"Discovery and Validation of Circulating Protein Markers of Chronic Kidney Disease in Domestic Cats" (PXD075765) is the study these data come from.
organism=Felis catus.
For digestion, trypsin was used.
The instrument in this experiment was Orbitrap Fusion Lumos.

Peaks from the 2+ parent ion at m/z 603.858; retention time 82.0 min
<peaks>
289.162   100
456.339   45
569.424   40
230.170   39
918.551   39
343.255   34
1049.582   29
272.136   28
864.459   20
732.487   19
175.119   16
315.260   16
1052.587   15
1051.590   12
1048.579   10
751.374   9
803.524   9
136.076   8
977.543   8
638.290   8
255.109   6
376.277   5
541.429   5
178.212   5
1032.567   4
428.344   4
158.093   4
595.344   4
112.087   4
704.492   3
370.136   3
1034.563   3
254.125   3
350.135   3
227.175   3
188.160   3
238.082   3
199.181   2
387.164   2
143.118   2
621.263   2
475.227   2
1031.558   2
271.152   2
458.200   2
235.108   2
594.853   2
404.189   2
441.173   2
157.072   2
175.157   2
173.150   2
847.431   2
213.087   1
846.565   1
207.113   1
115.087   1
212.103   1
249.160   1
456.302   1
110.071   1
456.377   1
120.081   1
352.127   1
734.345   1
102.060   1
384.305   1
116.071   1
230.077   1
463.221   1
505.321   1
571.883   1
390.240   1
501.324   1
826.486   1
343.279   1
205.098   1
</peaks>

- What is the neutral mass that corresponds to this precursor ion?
  Evaluating 2 × (m/z − 1.00728) gives 1205.701 Da.

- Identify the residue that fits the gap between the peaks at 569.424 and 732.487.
  The distance between the peaks is 163.063, which fits the residue mass of tyrosine (Y), 163.063.

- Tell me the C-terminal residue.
  R = arginine.

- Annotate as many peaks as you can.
  112.09 -> R-NH3 immonium, 136.08 -> Y immonium, 158.09 -> y(1)-NH3, 175.12 -> y(1), 199.18 -> LI-CO internal, 207.11 -> YA-CO internal, 227.18 -> LI internal, 230.08 -> N[+0.9840]N internal, 230.17 -> intact tag, 235.11 -> YA internal, 271.15 -> y(2)-H2O, 272.14 -> y(2)-NH3, 289.16 -> y(2), 315.26 -> a(1), 343.26 -> b(1), 350.14 -> YAN[+0.9840] internal, 387.16 -> y(3)-NH3, 390.24 -> LIY internal, 404.19 -> y(3), 428.34 -> a(2), 456.34 -> b(2), 458.20 -> y(4)-NH3, 463.22 -> IYAN[+0.9840] internal, 475.23 -> y(4), 541.43 -> a(3), 569.42 -> b(3), 594.85 -> p-H2O++, 595.34 -> p-NH3++, 621.26 -> y(5)-NH3, 638.29 -> y(5), 704.49 -> a(4), 732.49 -> b(4), 734.35 -> y(6)-NH3, 751.37 -> y(6), 803.52 -> b(5), 847.43 -> y(7)-NH3, 864.46 -> y(7), 918.55 -> b(6)

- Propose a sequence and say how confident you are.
  [+229.1629]-LLIYAN[+0.9840]NR
Probability correct: 99%

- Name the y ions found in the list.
  y1, y2, y3, y4, y5, y6 and y7.

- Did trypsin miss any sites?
  There are none.

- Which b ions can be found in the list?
  b1, b2, b3, b4, b5 and b6.

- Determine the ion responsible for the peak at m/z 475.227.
  m/z 475.227 is assigned as y(4), that is, the last 4 residues (ANNR), charge 1+.